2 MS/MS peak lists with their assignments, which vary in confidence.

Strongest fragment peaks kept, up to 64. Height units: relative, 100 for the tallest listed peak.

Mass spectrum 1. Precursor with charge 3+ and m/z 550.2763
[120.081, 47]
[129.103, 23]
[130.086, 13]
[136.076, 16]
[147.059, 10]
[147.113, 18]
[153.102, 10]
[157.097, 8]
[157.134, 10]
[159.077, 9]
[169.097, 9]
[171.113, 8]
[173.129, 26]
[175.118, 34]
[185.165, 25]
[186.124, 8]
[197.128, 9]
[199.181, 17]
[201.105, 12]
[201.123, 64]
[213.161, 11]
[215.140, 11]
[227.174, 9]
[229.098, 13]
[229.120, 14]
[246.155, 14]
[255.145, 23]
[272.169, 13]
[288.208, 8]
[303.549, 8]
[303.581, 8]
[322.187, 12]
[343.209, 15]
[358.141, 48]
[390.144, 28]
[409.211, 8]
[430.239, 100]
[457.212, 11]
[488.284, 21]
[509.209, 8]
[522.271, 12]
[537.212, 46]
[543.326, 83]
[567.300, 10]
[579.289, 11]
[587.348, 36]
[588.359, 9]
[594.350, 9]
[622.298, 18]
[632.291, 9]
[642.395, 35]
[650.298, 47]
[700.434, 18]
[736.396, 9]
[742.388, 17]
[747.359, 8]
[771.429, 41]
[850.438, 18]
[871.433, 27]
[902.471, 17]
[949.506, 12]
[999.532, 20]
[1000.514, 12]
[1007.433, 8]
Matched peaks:
mz,ion
430.239,y4
543.326,y5
201.123,internal IS
358.141,internal PME
650.298,b5
120.081,immonium F
537.212,b4
771.429,y7
642.395,y6
175.118,y1
390.144,b3
173.129,internal IS-CO
185.165,internal VI-CO
255.145,y2-NH3
999.532,y9
622.298,a5
902.471,y8
343.209,y3
229.120,internal EV
272.169,y2
213.161,internal VI
457.212,internal PMEV
147.059,a1
159.077,internal SA
169.097,internal AP
632.291,b5-H2O
1007.433,b8
747.359,b6
Interpretation: C[Propionamide]SQFIPMEVISAPR, probability 99%
Order taken from the database: C1-Q3

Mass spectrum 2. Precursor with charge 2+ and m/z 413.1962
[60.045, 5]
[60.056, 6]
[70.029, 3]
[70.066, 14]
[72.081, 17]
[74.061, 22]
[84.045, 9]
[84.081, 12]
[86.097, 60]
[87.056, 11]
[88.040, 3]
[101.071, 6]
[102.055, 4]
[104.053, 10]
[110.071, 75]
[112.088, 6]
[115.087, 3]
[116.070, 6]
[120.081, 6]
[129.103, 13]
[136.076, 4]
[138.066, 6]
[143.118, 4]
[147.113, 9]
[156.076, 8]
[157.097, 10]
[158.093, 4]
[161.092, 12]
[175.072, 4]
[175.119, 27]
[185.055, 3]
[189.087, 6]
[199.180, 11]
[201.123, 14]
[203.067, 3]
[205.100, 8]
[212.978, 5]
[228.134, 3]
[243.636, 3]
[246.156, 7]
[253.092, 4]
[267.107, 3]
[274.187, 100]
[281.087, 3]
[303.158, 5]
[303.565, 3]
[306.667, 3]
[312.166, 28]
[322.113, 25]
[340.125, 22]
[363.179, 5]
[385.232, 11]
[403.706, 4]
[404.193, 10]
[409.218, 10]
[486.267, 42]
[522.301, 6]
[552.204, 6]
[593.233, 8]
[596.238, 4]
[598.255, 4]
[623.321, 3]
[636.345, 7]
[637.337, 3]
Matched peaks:
mz,ion
274.187,y2
110.071,immonium H
486.267,y4
312.166,y5++
175.119,y1
322.113,b3-H2O
340.125,b3
72.081,immonium V
70.066,immonium P
404.193,precursor-H2O++
112.088,immonium R-NH3
552.204,b5
303.158,y5-H2O++
60.045,a1
158.093,y1-NH3
253.092,internal DH
175.072,a2
243.636,y4++
185.055,b2-H2O
88.040,immonium D
203.067,b2
623.321,y5
Interpretation: SDHPDVR, probability 70%; or something unlisted, probability 30%

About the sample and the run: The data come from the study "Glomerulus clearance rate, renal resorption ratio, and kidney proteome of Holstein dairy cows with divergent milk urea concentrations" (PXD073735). Species of origin: Bos taurus. Proteins were subjected to digestion with trypsin. Instrument: Q Exactive HF.